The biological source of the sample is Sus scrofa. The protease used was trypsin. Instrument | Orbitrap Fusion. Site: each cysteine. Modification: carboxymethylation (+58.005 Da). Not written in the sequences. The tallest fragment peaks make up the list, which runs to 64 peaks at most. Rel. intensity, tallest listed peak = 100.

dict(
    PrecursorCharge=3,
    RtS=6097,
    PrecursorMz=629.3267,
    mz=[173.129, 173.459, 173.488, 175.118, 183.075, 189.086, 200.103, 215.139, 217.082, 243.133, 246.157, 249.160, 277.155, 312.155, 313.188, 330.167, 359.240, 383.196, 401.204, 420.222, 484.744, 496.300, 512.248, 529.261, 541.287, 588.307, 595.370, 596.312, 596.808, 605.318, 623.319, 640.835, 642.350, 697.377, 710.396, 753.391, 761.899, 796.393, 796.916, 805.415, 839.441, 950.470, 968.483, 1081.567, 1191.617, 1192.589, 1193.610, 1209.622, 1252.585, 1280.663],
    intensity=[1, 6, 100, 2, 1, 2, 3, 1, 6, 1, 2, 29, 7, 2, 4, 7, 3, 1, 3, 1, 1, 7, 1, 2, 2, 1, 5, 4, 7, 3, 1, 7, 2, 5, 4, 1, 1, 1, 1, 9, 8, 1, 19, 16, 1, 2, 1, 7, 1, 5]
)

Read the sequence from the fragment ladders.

The precursor at m/z 629.3267 with charge 3+ has a neutral mass of 1884.958 Da.

The y series goes from the C-terminus, and its starting value is water plus a proton (19.018):
y1 175.118: +156.100 = R
y2 246.157: +71.039 = A
y3 359.240: +113.083 = L/I
y4 496.300: +137.060 = H
y5 595.370: +99.070 = V
y6 710.396: +115.026 = D
y7 839.441: +129.045 = E
y8 968.483: +129.042 = E
y9 1081.567: +113.084 = L/I
y10 1209.622: +128.055 = Q
y11 1280.663: +71.041 = A
Step from the last y ion to MH+: 605.30 = a gap of unknown composition

b ladder as read from the N-terminus, with a proton (1.007) as the base:
b2 277.155: +276.148 = perhaps L/I + Y (order unknown)
b ion 805.415: +528.260 = a gap of unknown composition

Across the two ladders, b 277.155 to the complement of y 1280.663: 329.15 = a gap of unknown composition

The steps fix [276.148 Da][329.15 Da]AQLEEDVHLAR, where a mass stands for residues that they leave open. L stands for leucine or isoleucine, which have the same mass.

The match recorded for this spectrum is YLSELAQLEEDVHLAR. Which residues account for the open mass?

YL accounts for the 276.148 gap (calc. 276.147).
SEL accounts for the 329.15 gap (calc. 329.159).
The peptide's calculated mass is 1884.958 Da.

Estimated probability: 99%
Matched peaks: [(175.118, "y1"), (189.086, "int(SE-CO)"), (200.103, "int(AQ)"), (215.139, "int(EL-CO)"), (217.082, "int(SE)"), (243.133, "int(EL)"), (246.157, "y2"), (249.160, "a2"), (277.155, "b2"), (312.155, "int(LSE-H2O)"), (313.188, "int(LAQ)"), (330.167, "int(LSE)"), (359.240, "y3"), (401.204, "int(SELA)"), (420.222, "y7²⁺"), (484.744, "y8²⁺"), (496.300, "y4"), (541.287, "y9²⁺"), (588.307, "b5-H2O"), (595.370, "y5"), (596.312, "y10-H2O²⁺"), (596.808, "y10-NH3²⁺"), (605.318, "y10²⁺"), (623.319, "precursor-H2O³⁺"), (640.835, "y11²⁺"), (697.377, "y12²⁺"), (710.396, "y6"), (753.391, "y13-NH3²⁺"), (761.899, "y13²⁺"), (805.415, "b7"), (839.441, "y7"), (950.470, "y8-H2O"), (968.483, "y8"), (1081.567, "y9"), (1191.617, "y10-H2O"), (1192.589, "y10-NH3"), (1209.622, "y10"), (1280.663, "y11")]